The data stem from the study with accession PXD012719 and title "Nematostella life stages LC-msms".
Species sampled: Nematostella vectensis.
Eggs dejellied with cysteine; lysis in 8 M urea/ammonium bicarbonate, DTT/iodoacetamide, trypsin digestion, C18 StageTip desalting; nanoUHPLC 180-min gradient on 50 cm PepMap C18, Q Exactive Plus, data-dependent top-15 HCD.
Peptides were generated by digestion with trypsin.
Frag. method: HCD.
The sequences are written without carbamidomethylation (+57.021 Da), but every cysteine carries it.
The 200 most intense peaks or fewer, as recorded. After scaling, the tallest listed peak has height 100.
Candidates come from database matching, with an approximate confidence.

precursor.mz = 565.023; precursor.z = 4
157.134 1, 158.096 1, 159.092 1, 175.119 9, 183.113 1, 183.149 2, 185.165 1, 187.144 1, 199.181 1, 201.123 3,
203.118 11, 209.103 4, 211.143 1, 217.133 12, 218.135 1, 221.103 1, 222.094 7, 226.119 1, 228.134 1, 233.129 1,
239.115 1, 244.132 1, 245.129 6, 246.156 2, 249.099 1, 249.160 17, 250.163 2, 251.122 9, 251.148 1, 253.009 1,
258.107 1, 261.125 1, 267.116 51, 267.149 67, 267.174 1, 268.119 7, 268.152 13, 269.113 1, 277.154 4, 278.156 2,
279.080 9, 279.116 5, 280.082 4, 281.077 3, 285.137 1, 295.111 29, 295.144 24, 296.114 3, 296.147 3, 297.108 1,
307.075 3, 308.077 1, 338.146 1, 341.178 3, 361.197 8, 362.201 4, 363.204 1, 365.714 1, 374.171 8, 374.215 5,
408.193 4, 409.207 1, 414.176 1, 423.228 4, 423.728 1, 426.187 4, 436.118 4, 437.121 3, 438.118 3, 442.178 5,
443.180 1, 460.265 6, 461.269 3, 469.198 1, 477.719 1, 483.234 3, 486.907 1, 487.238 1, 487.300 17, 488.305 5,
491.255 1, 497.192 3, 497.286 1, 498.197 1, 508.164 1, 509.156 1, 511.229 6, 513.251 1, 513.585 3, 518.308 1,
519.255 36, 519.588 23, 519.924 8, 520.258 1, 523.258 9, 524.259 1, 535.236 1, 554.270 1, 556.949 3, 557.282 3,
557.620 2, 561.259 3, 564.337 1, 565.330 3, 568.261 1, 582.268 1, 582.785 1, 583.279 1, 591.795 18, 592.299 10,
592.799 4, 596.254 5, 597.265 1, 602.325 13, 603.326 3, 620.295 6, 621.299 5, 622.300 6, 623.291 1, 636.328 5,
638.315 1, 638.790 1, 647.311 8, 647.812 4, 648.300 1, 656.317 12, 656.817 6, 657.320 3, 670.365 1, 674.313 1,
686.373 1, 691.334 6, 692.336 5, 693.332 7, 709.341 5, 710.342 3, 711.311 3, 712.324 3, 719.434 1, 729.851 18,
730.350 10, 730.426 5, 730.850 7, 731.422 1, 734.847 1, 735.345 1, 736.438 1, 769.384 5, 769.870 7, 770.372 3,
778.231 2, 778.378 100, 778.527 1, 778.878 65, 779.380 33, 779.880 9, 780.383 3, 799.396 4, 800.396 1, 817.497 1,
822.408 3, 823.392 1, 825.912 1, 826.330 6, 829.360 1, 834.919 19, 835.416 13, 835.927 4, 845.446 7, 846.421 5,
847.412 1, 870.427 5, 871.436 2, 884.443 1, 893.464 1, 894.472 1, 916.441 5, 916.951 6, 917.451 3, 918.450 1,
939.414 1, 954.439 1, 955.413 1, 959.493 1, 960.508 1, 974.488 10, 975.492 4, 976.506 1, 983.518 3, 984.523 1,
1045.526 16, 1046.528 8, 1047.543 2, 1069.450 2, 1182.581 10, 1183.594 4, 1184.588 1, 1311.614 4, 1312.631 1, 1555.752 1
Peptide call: FFMYLPFEHAEDKDLQAR (99%)
Modified residues: none; Formula: C105H149N25O29S; Explained intensity: 75%; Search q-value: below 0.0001; Protein match: DUF924-domain-containing protein (NEMVEDRAFT_v1g214160, A7SLK6); Location: 168-185; Taxon: Nematostella vectensis; Order not shown by the fragments: none
Matched peaks: 778.378 = y_13++; 267.149 = a_2+; 778.878 = y_13++ M+1; 267.116 = MY-CO internal; 519.255 = y_13+++; 779.380 = y_13++ M+2; 295.111 = MY internal; 295.144 = b_2+; 519.588 = y_13+++ M+1; 834.919 = y_14++; 591.795 = y_10++; 729.851 = y_12++; 249.160 = YL-CO internal; 487.300 = y_4+; 1045.526 = y_9+; 835.416 = y_14++ M+1; 602.325 = y_5+; 268.152 = a_2+ M+1; 656.317 = y_11++; 217.133 = PF-CO internal; 592.299 = y_10++ M+1; 974.488 = y_8+; 730.350 = y_12++ M+1; 1182.581 = y_10+; 175.119 = y_1+; 251.122 = FM-CO internal; 779.880 = y_13++ M+3; 519.924 = y_13+++ M+2; 647.311 = y_11-H2O++; 1046.528 = y_9+ M+1; 374.171 = PFE internal; 268.119 = MY-CO internal M+1; 845.446 = y_7+; 730.850 = y_12++ M+2; 769.870 = y_13-NH3++; 245.129 = PF internal; 656.817 = y_11++ M+1; 511.229 = PFEH internal; 374.215 = y_3+; 442.178 = FMY internal; 730.426 = y_6+; 279.116 = FM internal; 488.305 = y_4+ M+1; 426.187 = b_3+; 423.228 = y_7++; 209.103 = HA internal; 1183.594 = y_10+ M+1; 592.799 = y_10++ M+2; 975.492 = y_8+ M+1; 277.154 = YL internal; 647.812 = y_11-H2O++ M+1; 408.193 = MYL internal; 296.114 = MY internal M+1; 557.282 = y_14+++ M+1; 296.147 = b_2+ M+1; 770.372 = y_13-NH3++ M+1; 603.326 = y_5+ M+1; 556.949 = y_14+++; 657.320 = y_11++ M+2; 711.311 = PFEHAE internal; 250.163 = YL-CO internal M+1; 183.149 = LP-CO internal; 557.620 = y_14+++ M+2; 246.156 = y_2+; 278.156 = YL internal M+1; 582.268 = PFEHA internal; 338.146 = EHA internal; 825.912 = y_14-H2O++; 520.258 = y_13+++ M+3; 443.180 = FMY internal M+1; 487.238 = y_12+++ M+1; 414.176 = FEH internal; 365.714 = y_6++; 423.728 = y_7++ M+1; 218.135 = PF-CO internal M+1; 583.279 = y_10-NH3++; 582.785 = y_10-H2O++; 211.143 = LP internal; 1184.588 = y_10+ M+2; 1555.752 = y_13+; 486.907 = y_12+++